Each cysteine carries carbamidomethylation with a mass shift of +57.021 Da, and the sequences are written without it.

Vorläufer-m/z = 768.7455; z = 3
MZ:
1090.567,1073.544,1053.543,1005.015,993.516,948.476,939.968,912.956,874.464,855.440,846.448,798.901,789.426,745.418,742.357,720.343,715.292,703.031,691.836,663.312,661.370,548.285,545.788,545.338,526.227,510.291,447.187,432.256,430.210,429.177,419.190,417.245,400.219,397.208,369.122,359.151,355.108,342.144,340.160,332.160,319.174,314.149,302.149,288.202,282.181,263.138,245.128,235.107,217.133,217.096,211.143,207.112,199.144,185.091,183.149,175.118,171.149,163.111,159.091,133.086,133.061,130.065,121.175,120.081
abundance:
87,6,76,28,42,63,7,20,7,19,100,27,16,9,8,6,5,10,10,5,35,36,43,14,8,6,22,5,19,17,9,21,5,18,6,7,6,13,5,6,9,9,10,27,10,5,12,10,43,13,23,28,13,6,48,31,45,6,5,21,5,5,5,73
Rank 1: VVPLADIITPNQFEAELLSGR plus a sodium ion in place of a proton (+21.982 Da), site not determined
Confidence in the match: fairly high, 90%
Other contenders: none
From protein: Pyridoxal kinase (PDXK, O00764); Species: Homo sapiens; Precursor neutral mass: 2303.215 Da
Assignments:
* 175.12 = y1
* 319.17 = y3
* 432.26 = y4
* 545.34 = y5
* 745.42 = y7
* 691.84 = y12++
* 742.36 = y13++
* 798.90 = y14++
* 855.44 = y15++
* 912.96 = y16++
* 948.48 = y17++
* 1005.02 = y18++
* 1053.54 = y19++
* 199.14 = b2
* 939.97 = y17-NH3++
* 171.15 = a2
* 183.15 = internal PL-CO
* 211.14 = internal PL
* 282.18 = internal PLA
* 340.16 = internal PNQ
* 397.21 = internal PLAD
* 510.29 = internal PLADI
* 120.08 = imm(F)

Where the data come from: The sample material stems from Homo sapiens. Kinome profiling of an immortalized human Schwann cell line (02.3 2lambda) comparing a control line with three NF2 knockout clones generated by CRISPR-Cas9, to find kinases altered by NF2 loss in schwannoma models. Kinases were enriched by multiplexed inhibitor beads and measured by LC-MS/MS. The sample: strain: hTERT ipn02.3 2lambda Schwann cell line; material: cultured Schwann cells; genotype: NF2 knockout; clone: NF2 knockout clone 3; medium: DMEM with 10% fetal bovine serum; extract: multiplexed kinase inhibitor bead (MIB) enrichment. Protein digestion was performed with trypsin. Fragmentation: HCD; instrument: Q Exactive HF.